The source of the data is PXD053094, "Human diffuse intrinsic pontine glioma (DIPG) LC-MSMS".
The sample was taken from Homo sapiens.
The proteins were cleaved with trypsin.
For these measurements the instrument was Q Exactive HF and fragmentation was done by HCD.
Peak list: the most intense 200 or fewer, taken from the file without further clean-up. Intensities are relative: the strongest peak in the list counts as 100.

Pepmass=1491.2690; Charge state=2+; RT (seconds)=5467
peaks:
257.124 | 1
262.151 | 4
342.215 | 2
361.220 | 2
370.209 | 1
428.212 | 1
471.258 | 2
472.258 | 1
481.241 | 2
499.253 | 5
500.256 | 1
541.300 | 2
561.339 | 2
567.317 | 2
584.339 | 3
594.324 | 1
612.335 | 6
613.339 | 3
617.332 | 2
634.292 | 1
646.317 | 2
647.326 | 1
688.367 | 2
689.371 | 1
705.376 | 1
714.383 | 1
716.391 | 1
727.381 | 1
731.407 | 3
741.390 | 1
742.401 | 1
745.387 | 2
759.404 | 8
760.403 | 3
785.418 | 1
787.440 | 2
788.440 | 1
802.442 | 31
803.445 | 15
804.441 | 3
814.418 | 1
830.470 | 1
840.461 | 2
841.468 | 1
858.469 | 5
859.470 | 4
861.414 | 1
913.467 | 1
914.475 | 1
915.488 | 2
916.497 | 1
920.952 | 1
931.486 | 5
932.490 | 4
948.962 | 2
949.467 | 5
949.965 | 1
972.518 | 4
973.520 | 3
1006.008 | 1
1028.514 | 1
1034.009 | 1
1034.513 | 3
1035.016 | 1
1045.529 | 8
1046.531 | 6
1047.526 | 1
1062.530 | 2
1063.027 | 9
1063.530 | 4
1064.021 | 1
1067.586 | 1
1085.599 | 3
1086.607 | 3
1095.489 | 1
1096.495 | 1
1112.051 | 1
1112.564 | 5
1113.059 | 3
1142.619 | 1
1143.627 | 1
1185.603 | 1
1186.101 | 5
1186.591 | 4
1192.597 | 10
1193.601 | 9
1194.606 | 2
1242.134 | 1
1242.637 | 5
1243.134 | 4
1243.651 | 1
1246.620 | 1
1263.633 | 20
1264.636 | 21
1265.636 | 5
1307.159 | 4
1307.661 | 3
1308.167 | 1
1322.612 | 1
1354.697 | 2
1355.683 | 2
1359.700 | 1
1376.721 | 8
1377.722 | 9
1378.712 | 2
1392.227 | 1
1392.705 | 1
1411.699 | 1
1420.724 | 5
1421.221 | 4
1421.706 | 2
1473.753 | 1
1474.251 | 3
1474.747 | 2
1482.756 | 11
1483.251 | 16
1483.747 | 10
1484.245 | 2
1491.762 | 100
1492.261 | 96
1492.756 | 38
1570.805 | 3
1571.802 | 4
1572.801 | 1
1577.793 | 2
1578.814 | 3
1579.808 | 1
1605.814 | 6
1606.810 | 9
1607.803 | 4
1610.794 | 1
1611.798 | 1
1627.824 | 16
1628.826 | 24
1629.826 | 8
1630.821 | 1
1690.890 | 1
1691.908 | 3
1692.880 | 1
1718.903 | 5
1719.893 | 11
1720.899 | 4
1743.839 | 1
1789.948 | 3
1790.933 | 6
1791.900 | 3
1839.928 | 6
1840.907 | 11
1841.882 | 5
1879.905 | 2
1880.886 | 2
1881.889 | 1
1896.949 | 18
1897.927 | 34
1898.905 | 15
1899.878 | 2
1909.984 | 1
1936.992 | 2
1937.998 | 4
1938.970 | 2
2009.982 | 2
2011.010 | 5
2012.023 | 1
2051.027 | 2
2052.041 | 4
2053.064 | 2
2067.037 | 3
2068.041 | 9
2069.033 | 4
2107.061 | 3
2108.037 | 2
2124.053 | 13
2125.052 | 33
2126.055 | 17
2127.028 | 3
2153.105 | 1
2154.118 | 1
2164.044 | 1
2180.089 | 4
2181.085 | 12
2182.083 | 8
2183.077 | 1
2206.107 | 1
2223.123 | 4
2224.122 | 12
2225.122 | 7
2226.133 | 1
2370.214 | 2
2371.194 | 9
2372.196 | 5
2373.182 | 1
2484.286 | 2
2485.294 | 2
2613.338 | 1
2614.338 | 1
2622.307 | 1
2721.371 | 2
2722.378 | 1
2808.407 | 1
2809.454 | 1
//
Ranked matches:
* AAGGIELFVGGIGPDGH[Carbamidomethyl]IAFNEPGSSLVSR	90%
Chemical formula: C132H205N37O42
Precursor error: +6.4 ppm
Matched intensity: 43%
Fragment ions: b_4 257.124, y_2 262.151, a_5 342.215, y_3 361.220, b_5 370.209, a_6 471.258, a_6 isotope 472.258, b_6-18 481.241, b_6 499.253, b_6 isotope 500.256, internal-PGSSLV 541.300, y_5 561.339, a_7 584.339, b_7-18 594.324, b_7 612.335, b_7 isotope 613.339, y_7-17 688.367, y_7-17 isotope 689.371, a_8 731.407, b_8-18 741.390, b_8 759.404, b_8 isotope 760.403, y_8-17 785.418, y_8 802.442, y_8 isotope 803.445, y_8 2nd isotope 804.441, y_15^2 814.418, b_9-18 840.461, b_9-18 isotope 841.468, b_9 858.469, b_9 isotope 859.470, y_9-18 913.467, y_9-18 isotope 914.475, b_10 915.488, b_10 isotope 916.497, y_9 931.486, y_9 isotope 932.490, y_18^2 948.962, b_11 972.518, b_11 isotope 973.520, y_10-17 1028.514, y_20^2 1034.009, y_10 1045.529, y_10 isotope 1046.531, y_10 2nd isotope 1047.526, y_21^2 1062.530, b_12-18 1067.586, b_12 1085.599, b_12 isotope 1086.607, y_22^2 1112.051, b_13 1142.619, b_13 isotope 1143.627, y_23^2 1185.603, y_11 1192.597, y_11 isotope 1193.601, y_11 2nd isotope 1194.606, y_24^2 1242.134, y_12-17 1246.620, y_12 1263.633, y_12 isotope 1264.636, y_12 2nd isotope 1265.636, b_15 1354.697, y_13-17 1359.700, y_13 1376.721, y_13 isotope 1377.722, b_16 1411.699, precursor-17^2 1482.756, precursor-17^2 isotope 1483.251, precursor-17^2 2nd isotope 1483.747, precursor-17^2 3rd isotope 1484.245, y_14 1570.805, y_14 isotope 1571.802, y_14 2nd isotope 1572.801, b_17 1605.814, b_17 isotope 1606.810, b_17 2nd isotope 1607.803, y_15-17 1610.794, y_15-17 isotope 1611.798, y_15 1627.824, y_15 isotope 1628.826, y_15 2nd isotope 1629.826, y_15 3rd isotope 1630.821, a_18 1690.890, b_18 1718.903, b_19 1789.948, y_17 1839.928, y_18-17 1879.905, y_18 1896.949, b_20 1936.992, y_19 2009.982, b_21 2051.027, b_21 isotope 2052.041, y_20 2067.037, y_21 2124.053, b_22 2180.089, y_22-17 2206.107, y_22 2223.123, y_23 2370.214